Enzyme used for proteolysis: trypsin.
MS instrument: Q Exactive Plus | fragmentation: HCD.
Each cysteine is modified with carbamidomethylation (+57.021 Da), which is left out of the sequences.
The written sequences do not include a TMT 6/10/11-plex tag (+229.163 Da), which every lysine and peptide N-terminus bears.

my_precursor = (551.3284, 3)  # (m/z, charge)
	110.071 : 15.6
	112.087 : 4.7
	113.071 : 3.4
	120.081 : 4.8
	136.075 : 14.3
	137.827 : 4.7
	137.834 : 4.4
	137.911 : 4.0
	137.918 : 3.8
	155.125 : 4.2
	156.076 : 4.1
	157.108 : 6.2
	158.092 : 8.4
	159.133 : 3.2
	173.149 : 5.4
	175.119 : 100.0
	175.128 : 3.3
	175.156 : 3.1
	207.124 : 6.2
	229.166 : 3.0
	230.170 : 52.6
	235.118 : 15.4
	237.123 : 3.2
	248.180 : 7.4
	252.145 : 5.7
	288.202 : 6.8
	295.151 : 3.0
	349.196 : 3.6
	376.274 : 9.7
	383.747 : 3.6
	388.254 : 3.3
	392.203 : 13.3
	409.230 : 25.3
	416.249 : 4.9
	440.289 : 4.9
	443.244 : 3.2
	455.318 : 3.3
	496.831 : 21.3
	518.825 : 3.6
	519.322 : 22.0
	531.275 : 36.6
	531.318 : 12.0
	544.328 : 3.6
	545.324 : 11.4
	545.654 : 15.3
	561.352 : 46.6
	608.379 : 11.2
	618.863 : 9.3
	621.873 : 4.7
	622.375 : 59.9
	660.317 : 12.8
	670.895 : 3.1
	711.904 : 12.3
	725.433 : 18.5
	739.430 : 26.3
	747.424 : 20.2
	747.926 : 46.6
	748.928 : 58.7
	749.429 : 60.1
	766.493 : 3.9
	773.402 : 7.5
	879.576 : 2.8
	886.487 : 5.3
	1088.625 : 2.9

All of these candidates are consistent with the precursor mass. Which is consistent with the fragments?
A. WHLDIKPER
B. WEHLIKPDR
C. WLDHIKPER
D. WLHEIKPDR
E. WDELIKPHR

The answer is E. Counting the matched b and y ions gives 4 for A, 4 for B, 4 for C, 4 for D and 17 for E.

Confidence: 0.99
Interpreted peaks:
Imm-H: 110.071
Imm-R-NH3: 112.087
y1-H2O: 157.108
y1-NH3: 158.092
y1: 175.119
internal-PH-CO: 207.124
intact tag: 230.170
internal-PH: 235.118
y2-NH3: 295.151
y4++: 383.747
a1: 388.254
y3-NH3: 392.203
y3: 409.230
b1: 416.249
y5++: 440.289
internal-KP: 455.318
y6++: 496.831
b2: 531.275
parent-H2O+++: 545.324
parent-NH3+++: 545.654
y7++: 561.352
y8++: 618.863
b6++: 622.375
b3: 660.317
b7++: 670.895
b8++: 739.430
y4: 766.493
b4: 773.402
y5: 879.576
b5: 886.487